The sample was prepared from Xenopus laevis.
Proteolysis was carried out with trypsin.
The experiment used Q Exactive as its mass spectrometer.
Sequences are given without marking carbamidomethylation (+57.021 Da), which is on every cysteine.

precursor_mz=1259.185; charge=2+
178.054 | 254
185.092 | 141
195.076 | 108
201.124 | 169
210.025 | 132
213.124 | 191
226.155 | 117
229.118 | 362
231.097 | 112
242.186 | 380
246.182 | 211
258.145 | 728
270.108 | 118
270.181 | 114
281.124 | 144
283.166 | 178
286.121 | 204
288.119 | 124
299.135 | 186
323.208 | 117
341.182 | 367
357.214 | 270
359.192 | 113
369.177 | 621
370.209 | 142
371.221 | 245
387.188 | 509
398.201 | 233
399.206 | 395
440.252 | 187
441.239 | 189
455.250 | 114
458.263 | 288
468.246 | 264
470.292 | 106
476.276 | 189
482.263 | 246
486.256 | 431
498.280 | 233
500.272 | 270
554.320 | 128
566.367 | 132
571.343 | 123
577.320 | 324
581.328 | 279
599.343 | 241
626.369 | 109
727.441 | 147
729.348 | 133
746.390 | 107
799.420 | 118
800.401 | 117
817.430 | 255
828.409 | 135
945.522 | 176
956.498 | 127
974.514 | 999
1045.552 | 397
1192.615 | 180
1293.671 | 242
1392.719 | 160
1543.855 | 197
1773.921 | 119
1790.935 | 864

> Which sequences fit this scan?
VETGVLKPGMIVTFAPSNVTTEVK (99%)

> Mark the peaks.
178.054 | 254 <n/a>
185.092 | 141 <PS internal>
195.076 | 108 <n/a>
201.124 | 169 <a2>
210.025 | 132 <n/a>
213.124 | 191 <n/a>
226.155 | 117 <KP internal>
229.118 | 362 <b2>
231.097 | 112 <ET internal>
242.186 | 380 <LK internal>
246.182 | 211 <y2>
258.145 | 728 <TGV internal>
270.108 | 118 <ETG-H2O internal>
270.181 | 114 <GVL internal>
281.124 | 144 <PSN-H2O internal>
283.166 | 178 <n/a>
286.121 | 204 <PGM internal>
288.119 | 124 <ETG internal>
299.135 | 186 <PSN internal>
323.208 | 117 <n/a>
341.182 | 367 <n/a>
357.214 | 270 <y3-H2O>
359.192 | 113 <a4>
369.177 | 621 <b4-H2O>
370.209 | 142 <n/a>
371.221 | 245 <n/a>
387.188 | 509 <b4>
398.201 | 233 <PSNV internal>
399.206 | 395 <PGMI internal>
440.252 | 187 <n/a>
441.239 | 189 <n/a>
455.250 | 114 <n/a>
458.263 | 288 <y4-H2O>
468.246 | 264 <b5-H2O>
470.292 | 106 <n/a>
476.276 | 189 <y4>
482.263 | 246 <n/a>
486.256 | 431 <b5>
498.280 | 233 <n/a>
500.272 | 270 <n/a>
554.320 | 128 <n/a>
566.367 | 132 <n/a>
571.343 | 123 <a6>
577.320 | 324 <y5>
581.328 | 279 <b6-H2O>
599.343 | 241 <b6>
626.369 | 109 <n/a>
727.441 | 147 <b7>
729.348 | 133 <n/a>
746.390 | 107 <n/a>
799.420 | 118 <n/a>
800.401 | 117 <n/a>
817.430 | 255 <n/a>
828.409 | 135 <n/a>
945.522 | 176 <n/a>
956.498 | 127 <y9-H2O>
974.514 | 999 <y9>
1045.552 | 397 <y10>
1192.615 | 180 <y11>
1293.671 | 242 <y12>
1392.719 | 160 <n/a>
1543.855 | 197 <b15>
1773.921 | 119 <y17-NH3>
1790.935 | 864 <y17>

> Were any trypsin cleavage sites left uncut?
Missed cleavages: none.

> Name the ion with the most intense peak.
Ion: y9. m/z: 974.514. Corresponds to the last 9 residues (PSNVTTEVK), charge 1+.